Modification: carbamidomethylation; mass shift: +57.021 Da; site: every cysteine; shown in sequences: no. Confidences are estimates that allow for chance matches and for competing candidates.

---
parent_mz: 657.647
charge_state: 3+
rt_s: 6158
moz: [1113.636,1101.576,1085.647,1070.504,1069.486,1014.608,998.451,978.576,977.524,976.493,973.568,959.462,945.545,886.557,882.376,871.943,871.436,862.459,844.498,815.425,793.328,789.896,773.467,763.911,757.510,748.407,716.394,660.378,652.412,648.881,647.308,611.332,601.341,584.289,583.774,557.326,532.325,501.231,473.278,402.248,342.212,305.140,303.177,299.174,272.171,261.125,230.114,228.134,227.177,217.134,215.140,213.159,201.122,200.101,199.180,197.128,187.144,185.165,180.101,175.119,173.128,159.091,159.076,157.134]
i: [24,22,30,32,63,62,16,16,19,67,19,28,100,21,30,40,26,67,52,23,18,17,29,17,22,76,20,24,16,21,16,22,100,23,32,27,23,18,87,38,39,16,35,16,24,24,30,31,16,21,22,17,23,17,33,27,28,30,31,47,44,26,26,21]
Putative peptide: LM(ox)NDFSSALNNFQAVQR
Estimated probability: 0.99
PTMs: oxidation on M2 | Chemical formula: C84H131N25O28S | Theoretical neutral mass: 1969.9316 Da | Explained intensity: 33% | Bonds covered: 10 of 16 | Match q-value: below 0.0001 | From protein: Syntaxin-12 (Stx12, G3H204) | Residues: 106-122
Ions assigned:
175.119: y1
303.177: y2
402.248: y3
473.278: y4
601.341: y5
748.407: y6
862.459: y7
976.493: y8
261.125: b2
882.376: b8
959.462: y8-NH3
789.896: y14-H2O++
197.128: b2-CH4SO
793.328: b7-H2O
299.174: internal-ALN

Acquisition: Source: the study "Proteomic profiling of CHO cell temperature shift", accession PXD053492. The material is from Cricetulus griseus. Conditions of this sample: strain: CHO-K1 (monoclonal antibody producing); material: cells; medium: SFM-II; treatment: 37 °C (no shift). Peptides were generated by digestion with trypsin. MS instrument: Orbitrap Eclipse | fragmentation: HCD.